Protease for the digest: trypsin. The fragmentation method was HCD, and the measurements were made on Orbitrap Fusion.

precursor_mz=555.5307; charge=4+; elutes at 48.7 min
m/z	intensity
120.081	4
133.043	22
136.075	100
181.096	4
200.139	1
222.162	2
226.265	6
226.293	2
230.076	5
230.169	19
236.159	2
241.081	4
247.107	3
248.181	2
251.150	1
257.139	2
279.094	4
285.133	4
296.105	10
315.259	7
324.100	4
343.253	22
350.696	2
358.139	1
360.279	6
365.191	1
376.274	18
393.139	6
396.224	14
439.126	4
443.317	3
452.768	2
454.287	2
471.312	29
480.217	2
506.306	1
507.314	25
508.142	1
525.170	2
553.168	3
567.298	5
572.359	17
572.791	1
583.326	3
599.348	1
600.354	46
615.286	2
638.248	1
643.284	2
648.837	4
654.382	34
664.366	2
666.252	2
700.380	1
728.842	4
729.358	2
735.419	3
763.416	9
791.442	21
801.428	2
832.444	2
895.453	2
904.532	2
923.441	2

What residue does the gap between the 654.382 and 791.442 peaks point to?
The difference is 137.060, which corresponds to histidine (H), residue mass 137.059.

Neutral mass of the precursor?
First m/z − 1.00728, then × 4: 2218.094 Da.

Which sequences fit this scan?
(+229.16)-IQEYC(+57.02)YDNIHFMK(+229.16) (99%)

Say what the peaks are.
Imm-Y at 136.075 | b3+ at 600.354 | y3+ at 654.382 | b2+ at 471.312 | y2+ at 507.314 | b1+ at 343.253 | Imm-C(cam) at 133.043 | y4+ at 791.442 | whole tag at 230.169 | y1+ at 376.274 | a3+ at 572.359 | y4++ at 396.224 | int YC(+57.02)-CO at 296.105 | b4+ at 763.416 | a1+ at 315.259 | int YDN at 393.139 | y7++ at 567.298 | int DN at 230.076 | int C(+57.02)YD at 439.126 | y8++ at 648.837 | Imm-F at 120.081 | int HF at 285.133 | int YC(+57.02) at 324.100 | y9++ at 728.842 | a4+ at 735.419 | b3-NH3+ at 583.326 | int C(+57.02)YDN at 553.168 | a2+ at 443.317 | int DNIH at 480.217 | int HF-CO at 257.139 | y5++ at 452.768 | b2-NH3+ at 454.287 | y5+ at 904.532 | b5+ at 923.441 | a5+ at 895.453 | int NIH at 365.191 | int IH at 251.150

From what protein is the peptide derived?
eIF5-mimic protein 2 (BZW1, Q7L1Q6), residues 345 to 357.

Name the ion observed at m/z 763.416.
The peak at m/z 763.416 is b4+: the first 4 residues (IQEY), charge 1+.

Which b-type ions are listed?
b1, b2, b3, b4 and b5.

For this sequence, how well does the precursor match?
theoretical_mz=555.5312; error=-0.9 ppm.